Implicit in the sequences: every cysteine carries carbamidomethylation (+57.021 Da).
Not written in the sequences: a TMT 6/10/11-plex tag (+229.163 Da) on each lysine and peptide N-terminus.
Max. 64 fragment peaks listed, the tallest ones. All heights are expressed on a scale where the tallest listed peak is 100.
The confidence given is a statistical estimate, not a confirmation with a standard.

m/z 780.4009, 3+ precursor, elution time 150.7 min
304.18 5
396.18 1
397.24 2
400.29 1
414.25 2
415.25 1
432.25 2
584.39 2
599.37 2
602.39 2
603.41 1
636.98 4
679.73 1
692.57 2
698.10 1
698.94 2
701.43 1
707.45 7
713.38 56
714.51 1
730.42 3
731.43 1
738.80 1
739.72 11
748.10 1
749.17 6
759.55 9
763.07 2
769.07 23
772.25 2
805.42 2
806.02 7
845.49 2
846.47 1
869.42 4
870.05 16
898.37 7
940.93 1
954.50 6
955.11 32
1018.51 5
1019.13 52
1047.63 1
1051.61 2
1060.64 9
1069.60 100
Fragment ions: 304.18 [y3], 432.25 [y4], 584.39 [y6-H2O], 602.39 [y6], 603.41 [y6+i], 713.38 [b5-NH3 or y7-NH3], 739.72 [b12-H2O²⁺ or y14-NH3²⁺], 749.17 [b12²⁺], 845.49 [b6], 846.47 [b6+i], 869.42 [b14²⁺], 954.50 [b16²⁺], 955.11 [y18²⁺], 1018.51 [b17²⁺]
Candidate peptides:
1. SNELGDVGVHCVLQGLQTPS (99%)
PTMs: only the fixed ones
Chemical formula: C96[13C]4H164N27[15N]O34S
Share of listed intensity explained: 34%
Protein: Ribonuclease inhibitor (RNH1, P13489)
Species: Homo sapiens
Precursor neutral mass: 2338.181 Da
Peptide ends: one end was not made by the enzyme
Stretches of unproven order: S1-N2, E3-D6, V7-V12, L13-Q14, G15-L16, T18-S20

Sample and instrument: Sample from Homo sapiens. Protein digestion was performed with trypsin. Acquisition details: instrument Orbitrap Fusion Lumos, fragmentation CID. Fragment masses are of low resolution, good to about 0.5 m/z.